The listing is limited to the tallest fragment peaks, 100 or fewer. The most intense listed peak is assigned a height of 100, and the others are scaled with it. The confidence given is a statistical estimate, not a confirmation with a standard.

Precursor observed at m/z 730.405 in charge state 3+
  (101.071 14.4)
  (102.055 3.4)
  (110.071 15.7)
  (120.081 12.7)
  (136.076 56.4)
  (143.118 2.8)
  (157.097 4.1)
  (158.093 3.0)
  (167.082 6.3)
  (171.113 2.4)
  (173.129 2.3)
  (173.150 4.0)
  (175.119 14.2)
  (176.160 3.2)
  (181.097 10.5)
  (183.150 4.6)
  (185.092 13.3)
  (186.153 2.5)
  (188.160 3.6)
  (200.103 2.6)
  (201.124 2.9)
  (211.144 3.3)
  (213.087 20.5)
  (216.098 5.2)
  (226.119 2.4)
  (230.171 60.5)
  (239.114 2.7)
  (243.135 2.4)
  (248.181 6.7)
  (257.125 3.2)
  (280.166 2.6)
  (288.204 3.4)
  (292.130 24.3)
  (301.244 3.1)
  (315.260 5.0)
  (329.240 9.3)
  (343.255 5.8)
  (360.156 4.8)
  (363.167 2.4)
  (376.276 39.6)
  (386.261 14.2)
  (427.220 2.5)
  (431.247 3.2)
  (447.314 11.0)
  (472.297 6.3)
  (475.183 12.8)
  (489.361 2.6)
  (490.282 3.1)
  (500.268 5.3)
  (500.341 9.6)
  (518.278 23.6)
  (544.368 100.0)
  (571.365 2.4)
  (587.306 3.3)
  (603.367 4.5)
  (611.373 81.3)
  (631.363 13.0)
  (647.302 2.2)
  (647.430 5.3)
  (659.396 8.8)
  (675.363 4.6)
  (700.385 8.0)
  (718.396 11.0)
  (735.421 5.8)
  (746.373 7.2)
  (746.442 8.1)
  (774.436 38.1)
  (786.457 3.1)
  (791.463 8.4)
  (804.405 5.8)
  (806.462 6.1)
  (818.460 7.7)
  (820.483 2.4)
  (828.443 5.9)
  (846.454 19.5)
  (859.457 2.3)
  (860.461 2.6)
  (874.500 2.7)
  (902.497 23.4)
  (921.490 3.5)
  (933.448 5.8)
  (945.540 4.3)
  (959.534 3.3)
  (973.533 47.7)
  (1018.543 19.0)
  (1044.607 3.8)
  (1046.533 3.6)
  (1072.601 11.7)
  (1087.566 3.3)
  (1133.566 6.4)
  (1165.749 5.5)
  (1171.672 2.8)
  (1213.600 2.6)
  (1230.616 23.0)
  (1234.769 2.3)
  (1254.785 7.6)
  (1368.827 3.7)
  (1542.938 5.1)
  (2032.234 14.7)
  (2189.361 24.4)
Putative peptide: [+229.1629]-VGPQYQAVVPDFDPAK[+229.1629] (secure)
Calculated monoisotopic mass: 2188.1934 Da
Explained intensity: 62%
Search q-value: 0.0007
Taxon: Homo sapiens
Observed mass: 2188.193 Da
Fragment ions:
376.276: y1
447.314: y2
544.368: y3
659.396: y4
806.462: y5
921.490: y6
1018.543: y7
329.240: b1
386.261: b2
611.373: b4
774.436: b5
902.497: b6
973.533: b7
1072.601: b8
1171.672: b9
301.244: a1
746.442: a5
874.500: a6
945.540: a7
1044.607: a8
143.118: int(AV-CO)
171.113: int(AV)
185.092: int(PD-CO)
200.103: int(QA)
213.087: int(PD)
226.119: int(PQ)
292.130: int(QY)
360.156: int(PDF)
363.167: int(YQA)
475.183: int(PDFD)
101.071: imm Q
120.081: imm F
136.076: imm Y
230.171: whole tag

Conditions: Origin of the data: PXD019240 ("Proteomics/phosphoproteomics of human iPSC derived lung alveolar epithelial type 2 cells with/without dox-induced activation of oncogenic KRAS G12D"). This one is from Homo sapiens. Conditions of this sample: strain: iPSC line with NKX2-1 GFP and SFTPC tdTomato reporters; material: iPSC-derived alveolar epithelial type 2 cells; genotype: doxycycline-inducible KRAS G12D in AAVS1; extract: whole proteome; tmt mix: doxycycline vs vehicle. Enzyme: trypsin. Instrument | Q Exactive HF-X. Multiply charged fragments may be listed at their singly charged m/z, since the data were charge-deconvoluted.